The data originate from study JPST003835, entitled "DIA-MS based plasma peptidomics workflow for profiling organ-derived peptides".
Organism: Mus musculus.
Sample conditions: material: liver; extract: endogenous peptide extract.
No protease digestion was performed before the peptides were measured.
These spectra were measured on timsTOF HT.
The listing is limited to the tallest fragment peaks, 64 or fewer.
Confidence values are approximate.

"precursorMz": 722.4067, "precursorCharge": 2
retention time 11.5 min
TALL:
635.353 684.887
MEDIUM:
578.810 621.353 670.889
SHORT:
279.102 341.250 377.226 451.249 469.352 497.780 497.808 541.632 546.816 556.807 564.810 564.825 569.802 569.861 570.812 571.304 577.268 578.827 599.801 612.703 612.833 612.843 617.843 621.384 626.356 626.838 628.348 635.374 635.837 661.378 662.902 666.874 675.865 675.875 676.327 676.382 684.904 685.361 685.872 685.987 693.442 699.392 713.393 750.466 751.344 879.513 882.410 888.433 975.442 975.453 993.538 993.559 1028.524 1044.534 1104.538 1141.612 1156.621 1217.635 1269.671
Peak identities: 451.249 = y(4), 888.433 = y(8), 975.453 = y(9) +S, 341.250 = b(3) +KVL, 469.352 = b(4) +K, 693.442 = b(6) +SH, 750.466 = b(7) +G, 993.538 = b(9) +QD, 1156.621 = b(10) +Y, 578.810 = b(10)++, 635.353 = b(11)++ +L, 684.887 = b(12)++ +V, 676.327 = y(6)-H2O, 569.802 = b(10)-H2O++, 626.356 = b(11)-H2O++, 626.838 = b(11)-NH3++, 675.875 = b(12)-H2O++, 676.382 = b(12)-NH3++, 713.393 = precursor-H2O++
Best hit: KVLKSHGQDYLVG (0.99)
Mods: none
Calculated monoisotopic mass: 1442.7882 Da
Precursor error: +7.4 ppm
Matched intensity: 68%
Measured neutral mass: 1442.799 Da
Residues the ladder does not order: K1-L3, Q8-D9